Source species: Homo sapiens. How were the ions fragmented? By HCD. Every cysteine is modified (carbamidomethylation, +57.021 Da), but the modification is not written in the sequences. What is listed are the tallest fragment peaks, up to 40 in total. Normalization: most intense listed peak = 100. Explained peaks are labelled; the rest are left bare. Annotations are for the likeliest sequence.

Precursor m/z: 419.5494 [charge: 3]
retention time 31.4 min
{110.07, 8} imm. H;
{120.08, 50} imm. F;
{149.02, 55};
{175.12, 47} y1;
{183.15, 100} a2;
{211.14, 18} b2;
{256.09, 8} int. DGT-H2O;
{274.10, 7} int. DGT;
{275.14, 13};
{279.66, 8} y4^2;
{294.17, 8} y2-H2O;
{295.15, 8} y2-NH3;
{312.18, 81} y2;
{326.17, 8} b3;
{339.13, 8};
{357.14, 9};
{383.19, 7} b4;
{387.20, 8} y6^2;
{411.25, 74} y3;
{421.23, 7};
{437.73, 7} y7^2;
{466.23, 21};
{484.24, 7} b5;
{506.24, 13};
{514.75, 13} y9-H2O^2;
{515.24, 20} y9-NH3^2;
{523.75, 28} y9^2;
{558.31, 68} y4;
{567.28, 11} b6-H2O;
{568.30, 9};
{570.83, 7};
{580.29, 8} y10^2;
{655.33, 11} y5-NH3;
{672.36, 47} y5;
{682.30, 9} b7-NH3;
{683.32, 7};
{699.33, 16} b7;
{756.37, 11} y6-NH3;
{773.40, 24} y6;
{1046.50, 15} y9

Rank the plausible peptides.
PIDGTTNFVHR, high